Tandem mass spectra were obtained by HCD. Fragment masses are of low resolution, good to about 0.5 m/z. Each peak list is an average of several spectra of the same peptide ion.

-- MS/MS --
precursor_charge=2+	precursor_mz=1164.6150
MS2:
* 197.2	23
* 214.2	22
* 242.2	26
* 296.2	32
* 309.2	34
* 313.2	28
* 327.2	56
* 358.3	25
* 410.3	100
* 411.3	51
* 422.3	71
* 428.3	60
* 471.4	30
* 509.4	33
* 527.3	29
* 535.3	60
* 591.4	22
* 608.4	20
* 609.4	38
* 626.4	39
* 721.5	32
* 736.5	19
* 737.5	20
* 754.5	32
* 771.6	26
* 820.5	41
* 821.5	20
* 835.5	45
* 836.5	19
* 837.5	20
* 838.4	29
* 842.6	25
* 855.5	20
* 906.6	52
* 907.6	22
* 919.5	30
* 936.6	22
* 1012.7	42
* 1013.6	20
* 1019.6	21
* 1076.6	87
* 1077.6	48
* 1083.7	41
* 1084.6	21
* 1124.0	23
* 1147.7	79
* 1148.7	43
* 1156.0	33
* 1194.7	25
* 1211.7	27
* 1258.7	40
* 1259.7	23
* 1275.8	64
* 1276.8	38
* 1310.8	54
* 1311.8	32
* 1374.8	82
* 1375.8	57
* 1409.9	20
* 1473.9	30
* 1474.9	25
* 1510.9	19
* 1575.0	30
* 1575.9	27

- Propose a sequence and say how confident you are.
  QLADPTQTVVQAGLANSVIM(ox)QK [confident, 99%]

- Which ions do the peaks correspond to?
  214.2 [a2], 242.2 [b2], 296.2 [b3-17], 313.2 [b3], 410.3 [b4-18], 422.3 [y3], 428.3 [b4], 535.3 [y4], 608.4 [b6-18], 609.4 [b6-17], 626.4 [b6], 721.5 [y6], 736.5 [b7-18], 737.5 [b7-17 or y14^2+], 754.5 [b7], 835.5 [y7], 836.5 [y7 isotope], 837.5 [b8-18], 838.4 [b8-17], 855.5 [b8], 906.6 [y8], 907.6 [y8 isotope], 936.6 [b9-18], 1019.6 [y9], 1076.6 [y10], 1077.6 [y10 isotope], 1147.7 [y11], 1148.7 [y11 isotope], 1156.0 [precursor-18^2+], 1275.8 [y12], 1276.8 [y12 isotope], 1374.8 [y13], 1375.8 [y13 isotope], 1473.9 [y14], 1474.9 [y14 isotope], 1575.0 [y15], 1575.9 [y15 isotope]

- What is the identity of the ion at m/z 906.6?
  What appears at m/z 906.6 is y8, namely the last 8 residues (ANSVIMQK), charge 1+.

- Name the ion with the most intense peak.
  That peak, m/z 410.3, is b4-18: the first 4 residues (QLAD), charge 1+ after loss of water.